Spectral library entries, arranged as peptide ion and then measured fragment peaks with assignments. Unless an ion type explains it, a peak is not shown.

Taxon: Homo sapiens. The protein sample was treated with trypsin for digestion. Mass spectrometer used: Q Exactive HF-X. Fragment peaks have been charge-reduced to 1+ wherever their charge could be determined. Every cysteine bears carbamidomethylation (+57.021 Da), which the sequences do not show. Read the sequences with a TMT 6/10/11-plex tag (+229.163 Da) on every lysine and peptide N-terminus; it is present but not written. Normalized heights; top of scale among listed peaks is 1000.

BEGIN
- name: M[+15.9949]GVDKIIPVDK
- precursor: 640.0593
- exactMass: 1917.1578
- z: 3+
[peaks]
1541.9739 = 131 <y10>
1478.9066 = 74 <b10-CH4SO>
1270.8546 = 204 <y7>
1167.7557 = 36 <b7-CH4SO>
1118.6677 = 61 <b6>
1090.6732 = 44 <a6>
1054.6689 = 426 <b6-CH4SO>
1005.5850 = 46 <b5>
941.5847 = 215 <b5-CH4SO>
913.5920 = 45 <y6>
800.5102 = 121 <y5>
687.4261 = 684 <y4>
584.4353 = 26 <internal-KII>
584.3263 = 240 <b4-CH4SO>
491.3044 = 111 <y2>
376.2769 = 507 <y1>
312.1566 = 27 <internal-PVD>
230.1711 = 1000 <tag ion>
END
ID confidence: 99%

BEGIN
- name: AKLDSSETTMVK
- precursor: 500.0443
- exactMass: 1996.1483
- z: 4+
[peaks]
1391.7819 = 37 <b9>
1373.7704 = 162 <b9-H2O>
1363.7849 = 53 <a9>
1290.7335 = 230 <b8>
1272.7230 = 405 <b8-H2O>
1262.7371 = 100 <a8>
1189.6860 = 527 <b7>
1171.6755 = 47 <b7-H2O>
1161.6906 = 352 <a7>
1060.6421 = 417 <b6>
1042.6317 = 170 <b6-H2O>
1032.6478 = 225 <a6>
973.6100 = 217 <b5>
955.6004 = 55 <b5-H2O>
886.5778 = 655 <b4>
743.5558 = 40 <a3>
658.4666 = 74 <b2>
606.3862 = 217 <y3>
475.3453 = 675 <y2>
376.2767 = 1000 <y1>
230.1708 = 637 <tag ion>
104.0530 = 172 <immonium M>
102.0551 = 95 <immonium E>
END
ID confidence: 99%

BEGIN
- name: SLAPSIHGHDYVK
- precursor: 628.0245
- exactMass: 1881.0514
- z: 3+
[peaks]
1244.6627 = 177 <b10>
1084.5764 = 137 <y7>
992.5754 = 94 <b8>
947.5192 = 67 <y6>
935.5513 = 58 <b7>
890.4959 = 49 <y5>
798.4951 = 293 <b6>
780.4844 = 74 <b6-H2O>
770.5007 = 203 <a6>
753.4380 = 350 <y4>
685.4104 = 417 <b5>
667.3998 = 108 <b5-H2O>
657.4149 = 69 <a5>
638.4092 = 367 <y3>
501.3248 = 549 <b3>
475.3454 = 211 <y2>
447.1748 = 49 <internal-HGHD>
445.7518 = 53 <y5++>
430.2876 = 191 <b2>
376.2768 = 477 <y1>
317.2031 = 111 <b1>
310.1155 = 144 <internal-GHD>
253.0939 = 107 <internal-HD>
230.1709 = 595 <tag ion>
195.0882 = 257 <internal-HG>
167.0932 = 104 <internal-HG-CO>
136.0761 = 53 <immonium Y>
110.0715 = 1000 <immonium H>
END
ID confidence: 99%